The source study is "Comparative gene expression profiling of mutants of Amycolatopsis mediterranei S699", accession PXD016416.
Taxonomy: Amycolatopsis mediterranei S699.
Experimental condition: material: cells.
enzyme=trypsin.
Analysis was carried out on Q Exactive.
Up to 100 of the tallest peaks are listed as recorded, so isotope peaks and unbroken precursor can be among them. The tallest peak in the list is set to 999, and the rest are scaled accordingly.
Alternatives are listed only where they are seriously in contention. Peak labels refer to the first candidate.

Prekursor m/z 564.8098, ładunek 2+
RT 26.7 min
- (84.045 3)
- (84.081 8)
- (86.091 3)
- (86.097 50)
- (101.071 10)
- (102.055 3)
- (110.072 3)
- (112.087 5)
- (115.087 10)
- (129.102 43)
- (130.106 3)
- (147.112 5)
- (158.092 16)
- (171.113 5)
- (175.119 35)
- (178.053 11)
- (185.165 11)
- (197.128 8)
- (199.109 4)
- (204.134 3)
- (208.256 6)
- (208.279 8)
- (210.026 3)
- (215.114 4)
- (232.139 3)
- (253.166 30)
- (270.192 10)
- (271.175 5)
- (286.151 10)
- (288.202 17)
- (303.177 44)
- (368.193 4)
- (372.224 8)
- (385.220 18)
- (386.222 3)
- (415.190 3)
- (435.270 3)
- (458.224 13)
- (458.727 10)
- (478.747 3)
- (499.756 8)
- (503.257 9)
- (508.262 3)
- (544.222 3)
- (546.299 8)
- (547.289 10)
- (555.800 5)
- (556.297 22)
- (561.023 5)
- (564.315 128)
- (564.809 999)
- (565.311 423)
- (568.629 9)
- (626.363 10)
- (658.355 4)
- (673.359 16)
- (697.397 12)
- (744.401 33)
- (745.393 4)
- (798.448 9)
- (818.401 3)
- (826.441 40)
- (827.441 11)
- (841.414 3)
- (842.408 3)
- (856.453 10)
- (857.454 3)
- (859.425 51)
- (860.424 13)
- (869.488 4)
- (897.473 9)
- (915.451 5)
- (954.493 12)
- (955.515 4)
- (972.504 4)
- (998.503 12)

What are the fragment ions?
y1+ +R (175.119), y2+ +G (232.139), y3+ +A (303.177), y5+ +AE (503.257), y7+ +GL (673.359), y8+ +A (744.401), y9+ +D (859.425), y10++ +R (508.262), b2+ +IR (270.192), b3+ +D (385.220), b6+ +AGL (626.363), b7+ +A (697.397), b8+ +E (826.441), b9+ +A (897.473), b10+ +G (954.493), y1-NH3+ (158.092), y2-NH3+ (215.114), y3-NH3+ (286.151), y4-NH3+ (415.190), y9-H2O+ (841.414), y10-NH3+ (998.503), y10-NH3++ (499.756), b2-NH3+ (253.166), b3-NH3+ (368.193), a8+ (798.448), a9+ (869.488), parent-H2O++ (555.800), parent-NH3++ (556.297), parent++ (564.809), internal GL (171.113), E-H2O immonium (84.045), L/I immonium (86.097), E immonium (102.055), R-NH3 immonium (112.087), b3+ isotope (386.222), parent++ isotope (565.311), b8+ isotope (827.441), y9+ isotope (860.424)

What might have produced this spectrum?
IRDAGLAEAGR (secure, 99%)

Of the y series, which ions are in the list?
y1, y2, y3, y5, y7, y8, y9 and y10.

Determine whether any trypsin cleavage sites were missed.
Cleavage did not occur after R2; the total is 1.

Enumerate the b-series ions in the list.
b2, b3, b6, b7, b8, b9 and b10.

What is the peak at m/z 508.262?
m/z 508.262 is y10++: the last 10 residues (RDAGLAEAGR), charge 2+.